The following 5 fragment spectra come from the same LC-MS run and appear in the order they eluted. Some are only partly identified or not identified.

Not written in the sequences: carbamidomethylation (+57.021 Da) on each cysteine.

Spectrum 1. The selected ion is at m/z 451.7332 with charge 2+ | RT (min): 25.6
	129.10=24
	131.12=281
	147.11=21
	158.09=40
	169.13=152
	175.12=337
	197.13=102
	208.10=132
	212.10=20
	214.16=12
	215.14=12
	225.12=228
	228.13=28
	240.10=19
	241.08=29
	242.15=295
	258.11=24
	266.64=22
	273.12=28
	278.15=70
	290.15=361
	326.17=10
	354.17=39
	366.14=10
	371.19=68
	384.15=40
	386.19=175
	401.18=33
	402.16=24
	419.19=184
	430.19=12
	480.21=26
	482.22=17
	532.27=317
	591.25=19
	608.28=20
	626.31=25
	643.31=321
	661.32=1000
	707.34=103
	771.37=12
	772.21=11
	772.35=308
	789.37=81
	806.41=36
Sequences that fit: {"LQEIEDR": "70%", "IQELEDR": "25%"}
The I/L forms fit the peaks equally well.
Neutral mass: 901.452 Da
Peak annotations under the best match: y1-NH3 (158.09); y1 (175.12); a2 (214.16); b2-NH3 (225.12); int. QE-H2O (240.10); b2 (242.15); int. QE (258.11); y4^2 (266.64); y2-NH3 (273.12); y2 (290.15); b3-NH3 (354.17); b3 (371.19); y6-H2O^2 (386.19); y3-H2O (401.18); y3-NH3 (402.16); y3 (419.19); y4 (532.27); y5-H2O (643.31); y5 (661.32); y6-H2O (771.37); y6-NH3 (772.35); y6 (789.37)

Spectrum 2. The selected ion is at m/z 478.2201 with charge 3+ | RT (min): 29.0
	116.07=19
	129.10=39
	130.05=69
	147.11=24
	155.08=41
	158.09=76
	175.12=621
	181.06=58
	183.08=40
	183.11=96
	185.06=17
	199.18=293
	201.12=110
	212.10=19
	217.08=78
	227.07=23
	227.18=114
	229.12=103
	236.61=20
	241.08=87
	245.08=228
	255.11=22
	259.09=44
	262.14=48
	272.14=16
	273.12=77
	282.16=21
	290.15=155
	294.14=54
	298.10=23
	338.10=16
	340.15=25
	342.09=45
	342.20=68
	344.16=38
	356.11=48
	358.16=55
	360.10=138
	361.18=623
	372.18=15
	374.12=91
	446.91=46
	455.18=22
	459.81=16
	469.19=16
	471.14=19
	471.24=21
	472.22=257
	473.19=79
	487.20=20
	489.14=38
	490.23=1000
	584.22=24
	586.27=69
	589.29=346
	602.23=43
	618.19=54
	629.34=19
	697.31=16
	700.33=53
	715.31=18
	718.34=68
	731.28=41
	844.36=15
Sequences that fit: {"IIDEDEEVEADR": "99%"}
Elemental formula: C58H93N15O27; Error: +1.4 ppm; Intensity explained: 83%; From protein: Coiled-coil domain-containing protein 117 (CCDC117, Q8IWD4); Neutral mass: 1431.638 Da; Order not fixed by the main ion series: none
Peak annotations: y1-NH3 (158.09); y1 (175.12); a2 (199.18); int. ID-CO (201.12); int. DE-CO (217.08); int. DE-H2O (227.07); b2 (227.18); int. ID (229.12); y4-H2O^2 (236.61); int. EE-H2O (241.08); int. DE (245.08); int. EE (259.09); y2-H2O (272.14); y2-NH3 (273.12); y2 (290.15); int. IDE-H2O (340.15); int. DED-H2O (342.09); b3 (342.20); y3-NH3 (344.16); int. EDE-H2O (356.11); int. IDE (358.16); int. DED (360.10); y3 (361.18); int. EDE (374.12); b4 (471.24); parent-H2O^3 (472.22); int. EEVE (487.20); int. DEDE (489.14); y4 (490.23); b5 (586.27); y5 (589.29); b6-H2O (697.31); y6-H2O (700.33); y6 (718.34); b7 (844.36)

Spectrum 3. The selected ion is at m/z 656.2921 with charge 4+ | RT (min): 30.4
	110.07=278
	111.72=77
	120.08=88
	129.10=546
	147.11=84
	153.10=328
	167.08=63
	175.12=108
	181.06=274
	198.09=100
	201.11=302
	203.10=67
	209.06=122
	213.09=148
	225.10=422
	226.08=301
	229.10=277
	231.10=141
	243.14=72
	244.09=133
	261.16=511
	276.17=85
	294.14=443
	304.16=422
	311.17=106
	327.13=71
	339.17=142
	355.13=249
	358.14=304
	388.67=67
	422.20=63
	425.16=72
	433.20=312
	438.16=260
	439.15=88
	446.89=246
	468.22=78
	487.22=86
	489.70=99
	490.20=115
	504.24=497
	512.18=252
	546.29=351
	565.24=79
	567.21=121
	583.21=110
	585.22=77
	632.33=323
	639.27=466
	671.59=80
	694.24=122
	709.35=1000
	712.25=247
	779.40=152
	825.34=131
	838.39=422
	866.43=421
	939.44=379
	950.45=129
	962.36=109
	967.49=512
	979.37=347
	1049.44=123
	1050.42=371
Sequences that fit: {"QNLEGDHSDAPMETETSFKNENK selected as M+1": "90%"}
Elemental formula: C107H165N31O44S; Intensity explained: 40%; From protein: Heat shock 70 kDa protein 4L (HSPA4L, O95757); Neutral mass: 2621.139 Da (M+1 peak); Order not fixed by the main ion series: Q1-E15, N20-E21
Peak annotations: Imm-H (110.07); Imm-F (120.08); y1-H2O (129.10); y1 (147.11); b2-H2O (225.10); b2-NH3 (226.08); y2 (261.16); b3-NH3 (339.17); int. PME (358.14); b7-H2O^2 (388.67); y4-NH3 (487.22); b9-H2O^2 (489.70); y4 (504.24); y5 (632.33); b6-H2O (639.27); y6 (779.40); y7 (866.43); y8-NH3 (950.45); y8 (967.49); b9-NH3 (979.37)

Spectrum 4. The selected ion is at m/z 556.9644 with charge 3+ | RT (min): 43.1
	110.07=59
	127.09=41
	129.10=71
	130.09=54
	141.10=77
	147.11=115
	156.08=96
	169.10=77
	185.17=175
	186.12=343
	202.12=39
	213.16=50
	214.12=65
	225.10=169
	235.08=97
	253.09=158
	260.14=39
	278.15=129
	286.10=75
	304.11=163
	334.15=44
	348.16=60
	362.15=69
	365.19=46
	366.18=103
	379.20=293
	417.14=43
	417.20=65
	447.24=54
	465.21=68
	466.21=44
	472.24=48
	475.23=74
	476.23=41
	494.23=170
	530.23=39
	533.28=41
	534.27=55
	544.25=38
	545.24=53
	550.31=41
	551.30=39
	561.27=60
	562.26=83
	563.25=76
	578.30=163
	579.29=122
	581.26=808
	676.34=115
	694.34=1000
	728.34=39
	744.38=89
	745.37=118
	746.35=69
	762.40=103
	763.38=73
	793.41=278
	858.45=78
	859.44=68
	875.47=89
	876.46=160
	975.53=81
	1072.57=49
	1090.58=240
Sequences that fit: {"NVN(+0.98)HLPSLVLSDTMK": "80%", "NVNHLPSLVLSDTMK selected as M+1": "10%", "anything else": "10%"}
The extra dalton could be deamidation or an isotope peak.
From protein: Coiled-coil domain-containing protein 117 (CCDC117, Q8IWD4); Neutral mass: 1667.871 Da
Peak annotations under the best match: Imm-H (110.07); y1-H2O (129.10); y1-NH3 (130.09); y1 (147.11); int. LV-CO (185.17); a2 (186.12); int. LV (213.16); b2 (214.12); int. N(+0.98)H-CO (225.10); int. N(+0.98)H (253.09); y2-H2O (260.14); y2 (278.15); int. SDT-H2O (286.10); int. SDT (304.11); int. N(+0.98)HL (366.18); y3 (379.20); int. LSDT (417.20); b4 (466.21); y4 (494.23); b5-H2O (561.27); b5-NH3 (562.26); y5-H2O (563.25); b5 (579.29); y5 (581.26); b6 (676.34); y6 (694.34); b7-H2O (745.37); b7-NH3 (746.35); b7 (763.38); y7 (793.41); b8-H2O (858.45); b8-NH3 (859.44); b8 (876.46); b9 (975.53); y10-H2O (1072.57); y10 (1090.58)

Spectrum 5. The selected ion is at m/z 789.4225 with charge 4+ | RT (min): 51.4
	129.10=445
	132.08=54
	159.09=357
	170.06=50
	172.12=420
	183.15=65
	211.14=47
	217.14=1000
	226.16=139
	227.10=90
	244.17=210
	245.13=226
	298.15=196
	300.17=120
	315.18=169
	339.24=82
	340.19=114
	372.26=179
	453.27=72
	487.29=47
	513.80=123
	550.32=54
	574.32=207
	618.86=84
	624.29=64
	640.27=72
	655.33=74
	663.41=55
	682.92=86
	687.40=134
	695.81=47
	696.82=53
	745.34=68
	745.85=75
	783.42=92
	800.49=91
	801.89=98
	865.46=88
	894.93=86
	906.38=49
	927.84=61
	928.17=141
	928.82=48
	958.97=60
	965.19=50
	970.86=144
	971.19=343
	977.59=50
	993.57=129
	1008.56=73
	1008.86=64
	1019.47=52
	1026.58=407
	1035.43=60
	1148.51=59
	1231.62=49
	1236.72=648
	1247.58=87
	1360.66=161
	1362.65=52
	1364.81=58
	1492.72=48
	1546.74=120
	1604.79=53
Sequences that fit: {"MIESMSRPSMELVLWKPLPELLSDKPK": "99%"}
Elemental formula: C142H236N34O40S3; Error: -1.0 ppm; Intensity explained: 72%; From protein: Coiled-coil domain-containing protein 117 (CCDC117, Q8IWD4); Neutral mass: 3153.661 Da; Order not fixed by the main ion series: S4-S9, M10-E11, V13-L14, P17-L18, P19-E20, P26-K27
Peak annotations: y1-H2O (129.10); Imm-W (159.09); int. PL-CO (183.15); int. PL (211.14); a2 (217.14); y2-H2O (226.16); int. PE (227.10); y2 (244.17); b2 (245.13); int. LW (300.17); int. WK (315.18); int. KPL (339.24); int. LPE (340.19); y3 (372.26); int. LPEL (453.27); y4 (487.29); y9^2 (513.80); int. PLPEL (550.32); y5 (574.32); y11^2 (618.86); b11^2 (640.27); int. PELLSD (655.33); int. PLPELL (663.41); y12^2 (682.92); y6 (687.40); b12^2 (696.82); y7 (800.49); y24^3 (927.84); y24^3+i (928.17); y25^3 (970.86); b25^3 (971.19); y26^3 (1008.56); b9 (1019.47); y9 (1026.58); y11 (1236.72); y12 (1364.81); b14 (1604.79)

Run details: Species of origin: Homo sapiens. Digested with trypsin. Fragmentation used: HCD.